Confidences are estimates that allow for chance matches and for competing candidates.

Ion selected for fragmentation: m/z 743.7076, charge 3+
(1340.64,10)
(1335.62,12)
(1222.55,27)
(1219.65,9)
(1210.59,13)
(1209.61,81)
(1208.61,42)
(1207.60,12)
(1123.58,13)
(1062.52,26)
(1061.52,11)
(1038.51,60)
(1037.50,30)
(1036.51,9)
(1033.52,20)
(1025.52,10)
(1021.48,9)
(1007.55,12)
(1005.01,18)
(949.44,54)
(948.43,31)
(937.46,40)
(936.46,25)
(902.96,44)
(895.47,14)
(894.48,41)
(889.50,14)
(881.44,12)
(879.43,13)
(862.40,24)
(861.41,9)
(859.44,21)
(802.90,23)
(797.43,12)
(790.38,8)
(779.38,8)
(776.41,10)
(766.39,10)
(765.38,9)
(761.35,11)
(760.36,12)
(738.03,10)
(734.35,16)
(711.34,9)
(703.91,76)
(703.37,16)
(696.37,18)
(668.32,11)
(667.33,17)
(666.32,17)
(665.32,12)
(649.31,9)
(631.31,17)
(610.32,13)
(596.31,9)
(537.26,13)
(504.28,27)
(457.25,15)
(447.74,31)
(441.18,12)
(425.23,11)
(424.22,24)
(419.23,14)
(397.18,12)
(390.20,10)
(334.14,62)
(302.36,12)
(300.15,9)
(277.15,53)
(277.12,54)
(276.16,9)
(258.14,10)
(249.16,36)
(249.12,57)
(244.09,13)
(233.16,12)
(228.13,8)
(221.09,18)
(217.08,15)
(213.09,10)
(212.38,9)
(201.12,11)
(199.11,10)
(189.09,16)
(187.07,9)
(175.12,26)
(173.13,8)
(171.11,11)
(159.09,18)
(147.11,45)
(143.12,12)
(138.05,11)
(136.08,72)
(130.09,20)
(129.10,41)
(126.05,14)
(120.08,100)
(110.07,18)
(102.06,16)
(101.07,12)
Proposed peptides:
1) YGGFSLGGRDPDLPTGHEVVR, 0.99
Modified residues: none; Mass error: +1.6 ppm; Explained intensity: 30%; Backbone bonds with an ion: 11 of 20; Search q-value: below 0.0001; Protein match: ATP-binding cassette sub-family A member 7 (Abca7, Q91V24); Position in protein: 1428-1448; Organism: Mus musculus
Interpreted peaks:
| m/z | ion |
|---|---|
| 102.06 | immonium E |
| 110.07 | immonium H |
| 120.08 | immonium F |
| 136.08 | immonium Y |
| 175.12 | y1 |
| 221.09 | b2 |
| 228.13 | int LGG |
| 258.14 | int SLG |
| 447.74 | y8^2+ |
| 504.28 | y9^2+ |
| 610.32 | y11^2+ |
| 668.32 | b13^2+ |
| 696.37 | y6 |
| 738.03 | p-NH3^3+ |
| 765.38 | y14-H2O^2+ |
| 797.43 | y7 |
| 802.90 | y15^2+ |
| 859.44 | y16^2+ |
| 894.48 | y8 |
| 895.47 | y8 isotope |
| 902.96 | y17^2+ |
| 1005.01 | y19^2+ |
| 1007.55 | y9 |
| 1033.52 | y20^2+ |
| 1219.65 | y11 |
| 1222.55 | b12 |
| 1335.62 | b13 |

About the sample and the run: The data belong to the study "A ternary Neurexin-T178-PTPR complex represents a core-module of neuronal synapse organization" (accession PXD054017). Organisms in this study: Mus musculus and Rattus norvegicus. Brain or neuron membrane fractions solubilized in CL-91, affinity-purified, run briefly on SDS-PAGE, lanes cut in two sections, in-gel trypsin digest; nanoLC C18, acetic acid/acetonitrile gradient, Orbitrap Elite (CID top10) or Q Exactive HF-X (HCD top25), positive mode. The sample: material: brain membrane fraction; treatment: none (input membranes); method: Q Exactive HF-X, HCD top25. The sample was digested using trypsin. Fragmentation used: HCD.